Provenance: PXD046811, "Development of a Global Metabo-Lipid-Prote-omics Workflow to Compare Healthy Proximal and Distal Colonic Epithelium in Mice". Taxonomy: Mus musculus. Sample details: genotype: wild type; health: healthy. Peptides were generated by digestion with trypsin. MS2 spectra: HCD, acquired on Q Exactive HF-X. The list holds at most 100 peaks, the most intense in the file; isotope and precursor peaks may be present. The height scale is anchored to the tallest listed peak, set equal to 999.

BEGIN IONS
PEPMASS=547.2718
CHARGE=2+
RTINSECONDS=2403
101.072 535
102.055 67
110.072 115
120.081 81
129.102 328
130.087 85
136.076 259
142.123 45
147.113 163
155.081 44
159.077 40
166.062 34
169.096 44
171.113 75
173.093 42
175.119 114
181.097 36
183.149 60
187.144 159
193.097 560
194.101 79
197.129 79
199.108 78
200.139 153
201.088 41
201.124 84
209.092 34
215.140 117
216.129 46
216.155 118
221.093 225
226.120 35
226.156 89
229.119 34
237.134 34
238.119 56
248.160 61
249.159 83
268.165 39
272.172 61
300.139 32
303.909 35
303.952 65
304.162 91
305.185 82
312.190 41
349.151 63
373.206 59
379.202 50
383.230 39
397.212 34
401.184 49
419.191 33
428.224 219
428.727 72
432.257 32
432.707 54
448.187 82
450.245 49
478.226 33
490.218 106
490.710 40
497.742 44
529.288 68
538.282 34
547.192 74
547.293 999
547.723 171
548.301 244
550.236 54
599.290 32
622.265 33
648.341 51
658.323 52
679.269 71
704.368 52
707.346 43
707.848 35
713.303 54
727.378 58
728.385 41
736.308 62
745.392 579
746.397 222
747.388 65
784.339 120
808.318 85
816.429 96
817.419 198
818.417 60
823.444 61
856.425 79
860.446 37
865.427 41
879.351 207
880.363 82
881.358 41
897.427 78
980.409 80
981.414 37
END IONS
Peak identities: 147.113 -> y1 +K | 248.160 -> y2 +T | 379.202 -> y3 +M | 450.245 -> y4 +A | 648.341 -> y6 +TP | 745.392 -> y7 +P | 373.206 -> y7²⁺ | 221.093 -> b2 +GY | 349.151 -> b3 +Q | 129.102 -> y1-H2O | 130.087 -> y1-NH3 | 529.288 -> y5-H2O | 727.378 -> y7-H2O | 856.425 -> y8-NH3 | 428.224 -> y8-H2O²⁺ | 193.097 -> a2 | 300.139 -> internal-PAM | 401.184 -> internal-TPAM | 599.290 -> internal-PTPAMT | 101.072 -> imm Q | 136.076 -> imm Y | 194.101 -> a2 iso1 | 428.727 -> y8-H2O²⁺ iso1 | 728.385 -> y7-H2O iso1 | 746.397 -> y7 iso1
Candidates:
  GYQPTPAMTK - 0.99
Calculated mass: 1092.5274 Da | Mass error: +1.5 ppm | Explained intensity: 39% | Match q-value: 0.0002 | Precursor neutral mass: 1092.529 Da